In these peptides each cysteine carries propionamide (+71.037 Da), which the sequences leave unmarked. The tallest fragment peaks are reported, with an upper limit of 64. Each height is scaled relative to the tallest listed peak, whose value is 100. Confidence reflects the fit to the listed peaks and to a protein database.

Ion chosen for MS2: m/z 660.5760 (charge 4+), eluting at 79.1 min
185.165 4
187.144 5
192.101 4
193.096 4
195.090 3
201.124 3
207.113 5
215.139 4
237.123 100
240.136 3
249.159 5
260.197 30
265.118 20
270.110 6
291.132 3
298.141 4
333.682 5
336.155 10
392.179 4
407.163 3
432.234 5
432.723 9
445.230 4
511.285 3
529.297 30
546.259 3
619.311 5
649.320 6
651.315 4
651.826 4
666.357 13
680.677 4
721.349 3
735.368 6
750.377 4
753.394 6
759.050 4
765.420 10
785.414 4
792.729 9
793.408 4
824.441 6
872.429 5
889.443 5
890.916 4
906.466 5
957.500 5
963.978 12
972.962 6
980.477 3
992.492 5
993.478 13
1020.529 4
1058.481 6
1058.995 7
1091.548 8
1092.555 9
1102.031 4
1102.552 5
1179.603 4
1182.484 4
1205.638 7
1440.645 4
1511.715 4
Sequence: TYTAYLDLEKDFADEVVHPGDLK - near certain
Formula: C120H179N27O40
Mass error: -2.0 ppm
Backbone bonds with an ion: 12 of 22
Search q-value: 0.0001
Neutral mass: 2638.275 Da
Marked peaks: 237.123 [a(2)], 529.297 [y(5)], 260.197 [y(2)], 265.118 [b(2)], 666.357 [y(6)], 963.978 [y(17)^2], 765.420 [y(7)], 336.155 [YTA internal], 1092.555 [y(10)-NH3 M+1], 1091.548 [y(10)-NH3], 649.320 [y(6)-NH3], 270.110 [PGD internal], 906.466 [y(16)^2], 333.682 [y(6)^2], 1102.031 [y(19)^2], 1020.529 [y(18)^2], 680.677 [y(18)^3], 392.179 [YLD internal], 1179.603 [y(11)], 785.414 [y(14)^2], 721.349 [y(13)^2], 511.285 [y(5)-H2O]

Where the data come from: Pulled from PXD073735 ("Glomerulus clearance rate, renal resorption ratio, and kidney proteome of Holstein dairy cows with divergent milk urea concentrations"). Material from Bos taurus was analysed. Recorded for this sample: strain: German Holstein; material: kidney cortex and medulla; medium: total mixed ration, 15% crude protein. For digestion, trypsin was used. Tandem mass spectra were obtained on Q Exactive HF.